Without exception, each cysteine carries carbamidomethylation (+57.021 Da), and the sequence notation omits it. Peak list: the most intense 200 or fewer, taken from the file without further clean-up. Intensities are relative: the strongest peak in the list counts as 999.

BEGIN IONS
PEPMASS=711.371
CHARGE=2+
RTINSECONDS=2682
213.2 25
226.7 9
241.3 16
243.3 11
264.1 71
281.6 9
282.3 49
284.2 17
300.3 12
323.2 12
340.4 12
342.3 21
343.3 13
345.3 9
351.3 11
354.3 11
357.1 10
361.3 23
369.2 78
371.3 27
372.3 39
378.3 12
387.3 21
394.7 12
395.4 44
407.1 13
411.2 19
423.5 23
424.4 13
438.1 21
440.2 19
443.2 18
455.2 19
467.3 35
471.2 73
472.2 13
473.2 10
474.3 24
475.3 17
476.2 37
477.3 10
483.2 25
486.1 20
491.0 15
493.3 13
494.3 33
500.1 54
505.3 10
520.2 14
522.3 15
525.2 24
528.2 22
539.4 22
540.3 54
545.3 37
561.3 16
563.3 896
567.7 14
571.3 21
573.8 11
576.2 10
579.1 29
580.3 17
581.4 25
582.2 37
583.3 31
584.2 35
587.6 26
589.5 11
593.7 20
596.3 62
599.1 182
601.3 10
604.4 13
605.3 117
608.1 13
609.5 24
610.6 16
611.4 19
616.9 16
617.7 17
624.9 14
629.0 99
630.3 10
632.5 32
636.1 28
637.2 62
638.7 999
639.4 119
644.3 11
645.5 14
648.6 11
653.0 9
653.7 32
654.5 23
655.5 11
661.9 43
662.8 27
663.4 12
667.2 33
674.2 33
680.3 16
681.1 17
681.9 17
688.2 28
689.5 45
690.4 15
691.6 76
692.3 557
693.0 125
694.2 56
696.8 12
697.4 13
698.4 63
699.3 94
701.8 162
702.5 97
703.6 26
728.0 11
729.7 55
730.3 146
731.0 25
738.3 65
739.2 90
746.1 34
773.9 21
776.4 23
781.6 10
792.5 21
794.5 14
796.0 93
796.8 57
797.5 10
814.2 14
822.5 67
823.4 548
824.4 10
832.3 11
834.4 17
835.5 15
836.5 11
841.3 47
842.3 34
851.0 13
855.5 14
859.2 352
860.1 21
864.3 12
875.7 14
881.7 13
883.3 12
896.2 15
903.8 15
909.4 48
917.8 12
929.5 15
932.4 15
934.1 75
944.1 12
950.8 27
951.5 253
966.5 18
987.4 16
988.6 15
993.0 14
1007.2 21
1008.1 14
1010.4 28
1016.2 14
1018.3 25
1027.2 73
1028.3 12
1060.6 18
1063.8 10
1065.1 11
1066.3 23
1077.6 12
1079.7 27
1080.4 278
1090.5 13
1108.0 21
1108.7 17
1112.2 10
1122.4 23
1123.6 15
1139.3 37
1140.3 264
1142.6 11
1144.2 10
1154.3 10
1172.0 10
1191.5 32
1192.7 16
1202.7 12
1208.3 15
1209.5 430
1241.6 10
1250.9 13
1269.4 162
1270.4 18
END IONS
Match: VLHGRESFTGYR, probability 0.85 / another sequence or form, probability 0.15
Calculated monoisotopic mass: 1420.7211 Da | Explained intensity: 28% | Protein: Trimethyllysine dioxygenase, mitochondrial (Tmlhe, Q91ZE0) | Protein positions: 387-398 | Species: Mus musculus | Order not shown by the fragments: V1-L2, H3-R5, S7-R12
Interpreted peaks: 545.3: b5-H2O | 563.3: b5 | 605.3: y10²⁺ | 692.3: b6 | 702.5: p-H2O²⁺ | 730.3: y6 | 841.3: y7-H2O | 859.2: y7 | 860.1: y7 13C | 909.4: b8-NH3 | 1010.4: b9-NH3 | 1191.5: y10-H2O | 1192.7: y10-H2O 13C | 1209.5: y10

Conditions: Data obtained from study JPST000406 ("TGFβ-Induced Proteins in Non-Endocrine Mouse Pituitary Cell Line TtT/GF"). The sample was obtained from Mus musculus. Conditions of this sample: strain: TtT/GF; material: cultured cells; silac mix: vehicle (light) and SB431542 TGFβ receptor I inhibitor (heavy); fraction: fraction 2. Cleaved with trypsin. Instrument for these spectra: LTQ Orbitrap. Fragment m/z values are accurate only to about 0.5.